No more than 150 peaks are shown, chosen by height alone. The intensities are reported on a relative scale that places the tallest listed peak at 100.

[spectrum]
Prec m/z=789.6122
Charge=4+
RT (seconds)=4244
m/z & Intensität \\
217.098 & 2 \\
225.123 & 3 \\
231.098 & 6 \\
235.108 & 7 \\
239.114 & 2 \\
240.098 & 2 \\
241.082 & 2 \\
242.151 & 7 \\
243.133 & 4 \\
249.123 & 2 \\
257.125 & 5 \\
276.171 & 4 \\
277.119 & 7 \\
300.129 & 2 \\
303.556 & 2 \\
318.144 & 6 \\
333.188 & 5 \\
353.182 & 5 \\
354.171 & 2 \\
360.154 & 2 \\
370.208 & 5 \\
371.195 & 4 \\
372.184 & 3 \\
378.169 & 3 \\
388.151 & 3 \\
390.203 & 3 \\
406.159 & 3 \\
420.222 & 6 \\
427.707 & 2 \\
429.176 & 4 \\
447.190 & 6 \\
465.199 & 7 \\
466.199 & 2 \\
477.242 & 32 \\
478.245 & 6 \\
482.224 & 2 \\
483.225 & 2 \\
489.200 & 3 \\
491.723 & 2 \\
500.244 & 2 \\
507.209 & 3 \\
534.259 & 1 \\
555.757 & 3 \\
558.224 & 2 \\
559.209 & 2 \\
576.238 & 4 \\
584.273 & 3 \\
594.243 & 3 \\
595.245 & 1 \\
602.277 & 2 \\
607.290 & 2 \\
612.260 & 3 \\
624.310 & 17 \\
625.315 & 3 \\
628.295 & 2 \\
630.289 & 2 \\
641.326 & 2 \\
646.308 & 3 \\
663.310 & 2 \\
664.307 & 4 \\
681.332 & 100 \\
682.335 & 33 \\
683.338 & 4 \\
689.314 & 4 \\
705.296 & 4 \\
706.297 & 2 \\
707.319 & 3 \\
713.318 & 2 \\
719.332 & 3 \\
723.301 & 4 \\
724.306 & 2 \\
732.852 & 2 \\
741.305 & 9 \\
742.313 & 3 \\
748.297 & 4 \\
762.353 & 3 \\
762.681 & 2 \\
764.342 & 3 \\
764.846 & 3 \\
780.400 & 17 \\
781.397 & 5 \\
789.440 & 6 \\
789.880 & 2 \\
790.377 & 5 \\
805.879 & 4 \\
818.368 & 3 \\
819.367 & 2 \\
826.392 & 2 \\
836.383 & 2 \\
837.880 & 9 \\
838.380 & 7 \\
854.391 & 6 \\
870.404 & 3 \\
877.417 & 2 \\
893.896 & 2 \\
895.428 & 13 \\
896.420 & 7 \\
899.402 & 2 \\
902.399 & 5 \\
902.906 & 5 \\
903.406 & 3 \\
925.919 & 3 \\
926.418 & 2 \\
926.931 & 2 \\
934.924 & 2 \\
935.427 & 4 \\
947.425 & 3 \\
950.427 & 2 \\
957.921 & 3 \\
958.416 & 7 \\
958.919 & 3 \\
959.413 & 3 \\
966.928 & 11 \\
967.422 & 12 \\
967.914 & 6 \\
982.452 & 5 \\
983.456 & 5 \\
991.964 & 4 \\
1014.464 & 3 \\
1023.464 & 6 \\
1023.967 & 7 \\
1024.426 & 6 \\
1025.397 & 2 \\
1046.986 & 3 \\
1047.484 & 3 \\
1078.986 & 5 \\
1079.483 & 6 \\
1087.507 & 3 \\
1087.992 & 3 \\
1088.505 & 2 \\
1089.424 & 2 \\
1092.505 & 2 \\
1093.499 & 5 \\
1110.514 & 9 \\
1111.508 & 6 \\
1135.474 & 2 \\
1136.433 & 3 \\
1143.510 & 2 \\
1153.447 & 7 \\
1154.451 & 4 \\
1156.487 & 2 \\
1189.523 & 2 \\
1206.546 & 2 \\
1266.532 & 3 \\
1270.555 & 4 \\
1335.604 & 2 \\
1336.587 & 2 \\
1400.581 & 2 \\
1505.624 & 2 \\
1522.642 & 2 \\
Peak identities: y2 +TR 276.17; y3 +G 333.19; y4 +S 420.22; y5 +G 477.24; y6 +F 624.31; y7 +G 681.33; y8 +V 780.40; y9 +D 895.43; y11 +NM(+15.99) 1156.49; y12 +N 1270.56; y14 2+ +KE 764.34; y15 2+ +F 837.88; y16 2+ +E 902.40; y17 2+ +E 966.93; y18 2+ +L 1023.46; y19 2+ +Q 1087.51; b2 +FS 235.11; b4 +TE 465.20; b5 +F 612.26; b6 +E 741.31; b7 +L 854.39; b8 +Q 982.45; b9 +Q 1110.51; y6-NH3 607.29; y7-H2O 663.31; y7-NH3 664.31; y9-H2O 877.42; y12-CH4SO 1206.55; y15-CH4SO 2+ 805.88; y16-NH3 2+ 893.90; y17-H2O 2+ 957.92; y17-NH3 2+ 958.42; y18-H2O 2+ 1014.46; y19-NH3 2+ 1078.99; b2-H2O 217.10; b3-H2O 318.14; b4-H2O 447.19; b6-H2O 723.30; b7-H2O 836.38; b9-H2O 1092.51; b9-NH3 1093.50; b11-NH3 1335.60; b14-NH3 2+ 870.40; b15-NH3 2+ 934.92; b16-NH3 2+ 991.96; a5 584.27; a6 713.32; internal EL-H2O 225.12; internal TE 231.10; internal LQ 242.15; internal EL 243.13; internal EF-CO 249.12; internal QQ 257.13; internal EF 277.12; internal ELQ-H2O 353.18; internal TEF-H2O 360.15; internal LQQ 370.21; internal ELQ 371.20; internal TEF 378.17; internal EFE-H2O 388.15; internal FEL 390.20; internal EFE 406.16; internal TEFE 507.21; internal EEFK 534.26; b4 13C 466.20; y5 13C 478.25; y6 13C 625.32; y7 13C 682.34; y7 13C2 683.34; b6-H2O 13C 724.31; b6 13C 742.31; y14 2+ 13C 764.85; y8 13C 781.40; y15 2+ 13C 838.38; y16 2+ 13C 902.91; y16 2+ 13C2 903.41; b15-NH3 2+ 13C 935.43; y17-NH3 2+ 13C 958.92; y17-NH3 2+ 13C2 959.41; y17 2+ 13C 967.42; b8 13C 983.46; y18 2+ 13C 1023.97; y19-NH3 2+ 13C 1079.48
Best hit: FSTEFELQQLEEFKENNM(+15.99)DVGFGSGTR
Conf.: 99%
Next best: n/a
Chemical formula: C137H203N35O49S
Monoisotopic mass: 3154.4190 Da
Error: +0.2 ppm
Matched intensity: 74%
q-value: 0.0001
Neutral mass: 3154.420 Da
Residues the ladder does not order: F1-S2, T3-E4, K14-E15, N17-M18, T26-R27

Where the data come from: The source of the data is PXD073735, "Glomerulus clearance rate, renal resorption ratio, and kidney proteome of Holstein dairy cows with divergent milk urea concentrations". Sample origin: Bos taurus. Sample details: strain: German Holstein; material: kidney cortex and medulla; medium: total mixed ration, 15% crude protein. Enzymatic digestion was performed using trypsin. The mass spectrometer used for acquisition was Q Exactive HF.